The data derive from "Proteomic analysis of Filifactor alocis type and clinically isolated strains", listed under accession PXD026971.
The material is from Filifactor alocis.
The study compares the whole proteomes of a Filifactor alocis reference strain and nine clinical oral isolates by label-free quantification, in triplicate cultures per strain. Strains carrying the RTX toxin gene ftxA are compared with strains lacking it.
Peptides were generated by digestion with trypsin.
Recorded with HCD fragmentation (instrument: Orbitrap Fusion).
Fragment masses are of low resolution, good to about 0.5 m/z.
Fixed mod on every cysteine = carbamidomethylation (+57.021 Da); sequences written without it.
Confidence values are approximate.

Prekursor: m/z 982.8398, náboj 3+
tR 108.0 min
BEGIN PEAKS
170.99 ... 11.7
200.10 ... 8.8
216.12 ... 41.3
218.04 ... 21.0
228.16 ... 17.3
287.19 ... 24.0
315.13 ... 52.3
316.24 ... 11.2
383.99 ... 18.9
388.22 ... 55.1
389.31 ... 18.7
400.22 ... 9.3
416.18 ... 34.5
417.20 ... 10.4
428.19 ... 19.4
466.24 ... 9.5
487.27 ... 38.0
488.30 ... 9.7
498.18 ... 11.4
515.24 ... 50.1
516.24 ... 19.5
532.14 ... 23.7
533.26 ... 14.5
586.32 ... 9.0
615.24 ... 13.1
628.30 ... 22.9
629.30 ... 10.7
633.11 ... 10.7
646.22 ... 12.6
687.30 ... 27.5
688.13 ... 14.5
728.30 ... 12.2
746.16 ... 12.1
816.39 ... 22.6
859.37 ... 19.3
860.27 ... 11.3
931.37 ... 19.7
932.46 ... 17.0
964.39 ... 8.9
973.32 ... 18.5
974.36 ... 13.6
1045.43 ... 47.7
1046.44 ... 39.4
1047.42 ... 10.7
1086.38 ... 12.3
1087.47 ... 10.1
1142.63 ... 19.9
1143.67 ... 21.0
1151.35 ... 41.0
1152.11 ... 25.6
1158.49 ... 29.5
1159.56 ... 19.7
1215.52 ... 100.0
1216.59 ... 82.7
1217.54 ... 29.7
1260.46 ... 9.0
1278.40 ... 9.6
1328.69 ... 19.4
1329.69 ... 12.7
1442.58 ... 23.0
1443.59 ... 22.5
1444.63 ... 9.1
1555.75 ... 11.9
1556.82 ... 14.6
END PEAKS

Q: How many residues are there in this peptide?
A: 29 residues in total.

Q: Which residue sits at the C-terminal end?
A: It is lysine (K).

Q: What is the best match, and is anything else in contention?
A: SGAVISMPGMMDTILNLGLNDETVVGLAK
Reliability: 0.99
Other contenders: n/a

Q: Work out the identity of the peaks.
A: 200.10 is y2-H2O+ | 216.12 is b3+ | 218.04 is y2+ | 315.13 is b4+ | 388.22 is y4+ | 389.31 is y4+ isotope | 428.19 is b5+ | 466.24 is y9++ or b10++ | 487.27 is y5+ | 488.30 is y5+ isotope | 515.24 is b6+ | 516.24 is b6+ isotope | 586.32 is y6+ | 628.30 is b7-H2O+ | 629.30 is b7-H2O+ isotope | 646.22 is b7+ | 687.30 is y7+ | 688.13 is y7+ isotope | 816.39 is y8+ | 931.37 is y9+ or b10+ | 1045.43 is y10+ | 1046.44 is y10+ isotope | 1151.35 is y22++ | 1158.49 is y11+ | 1159.56 is y11+ isotope | 1215.52 is y12+ | 1260.46 is b13-H2O+ or y24++ | 1278.40 is b13+ | 1328.69 is y13+ | 1329.69 is y13+ isotope | 1442.58 is y14+ | 1443.59 is y14+ isotope | 1555.75 is y15+